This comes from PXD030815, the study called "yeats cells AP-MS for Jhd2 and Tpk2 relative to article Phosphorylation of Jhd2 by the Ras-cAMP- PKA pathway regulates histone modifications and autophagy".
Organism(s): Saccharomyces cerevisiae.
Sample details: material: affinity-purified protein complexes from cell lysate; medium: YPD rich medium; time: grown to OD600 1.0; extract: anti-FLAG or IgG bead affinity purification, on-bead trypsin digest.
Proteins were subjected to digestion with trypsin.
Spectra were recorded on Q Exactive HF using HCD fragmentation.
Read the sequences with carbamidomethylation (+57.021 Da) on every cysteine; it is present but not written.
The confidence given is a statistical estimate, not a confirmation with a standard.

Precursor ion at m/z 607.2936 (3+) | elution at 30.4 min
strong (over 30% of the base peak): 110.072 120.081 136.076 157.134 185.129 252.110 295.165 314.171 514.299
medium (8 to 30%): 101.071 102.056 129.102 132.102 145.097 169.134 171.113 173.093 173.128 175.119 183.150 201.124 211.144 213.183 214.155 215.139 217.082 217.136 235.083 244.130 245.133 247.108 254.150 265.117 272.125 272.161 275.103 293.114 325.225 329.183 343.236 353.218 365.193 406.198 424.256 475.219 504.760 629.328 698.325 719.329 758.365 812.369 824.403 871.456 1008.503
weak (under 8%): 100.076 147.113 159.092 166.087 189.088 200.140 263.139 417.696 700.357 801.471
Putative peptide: NHLNDFAHIEDPLER
Estimated probability: 99%
Lower-ranked matches: none close
Modifications: none
Chemical formula: C79H118N24O26
Monoisotopic mass: 1818.8649 Da
Precursor error: -3.3 ppm
Share of listed intensity explained: 32%
Bond coverage: 8 of 14
From protein: Inorganic phosphate transporter PHO84 (PHO84, P25297)
Species: Saccharomyces cerevisiae
Order taken from the database: N1-H2, N4-A7, P12-E14
Marked peaks:
102.056  imm E
110.072  imm H
120.081  imm F
175.119  y1
235.083  b2-NH3
252.110  b2
365.193  b3
475.219  b8(2+)
504.760  y8(2+)
514.299  y4
629.328  y5
758.365  y6
812.369  b7
871.456  y7
1008.503  y8